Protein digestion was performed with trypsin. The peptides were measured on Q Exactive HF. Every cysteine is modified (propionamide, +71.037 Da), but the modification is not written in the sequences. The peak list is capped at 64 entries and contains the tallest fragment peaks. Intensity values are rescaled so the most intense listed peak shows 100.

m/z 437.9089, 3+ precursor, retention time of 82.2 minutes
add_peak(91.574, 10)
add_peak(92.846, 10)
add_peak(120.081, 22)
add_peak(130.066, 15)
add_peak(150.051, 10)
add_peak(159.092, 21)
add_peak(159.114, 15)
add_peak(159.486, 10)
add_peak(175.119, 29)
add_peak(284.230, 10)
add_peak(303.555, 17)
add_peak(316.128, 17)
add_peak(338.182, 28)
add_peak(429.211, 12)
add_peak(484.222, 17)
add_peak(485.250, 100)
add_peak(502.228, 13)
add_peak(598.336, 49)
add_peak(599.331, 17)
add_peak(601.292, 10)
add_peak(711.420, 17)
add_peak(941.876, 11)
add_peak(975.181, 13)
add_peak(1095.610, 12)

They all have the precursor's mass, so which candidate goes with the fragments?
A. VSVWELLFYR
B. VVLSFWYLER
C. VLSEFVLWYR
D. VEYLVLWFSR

Answer: A

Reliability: 0.99
Annotation: Imm-F = 120.081; Imm-W = 159.092; a(2) = 159.114; y(1) = 175.119; internal WE = 316.128; y(2) = 338.182; internal WEL = 429.211; y(3) = 485.250; internal SVWE = 502.228; y(4) = 598.336; b(5) = 601.292; y(5) = 711.420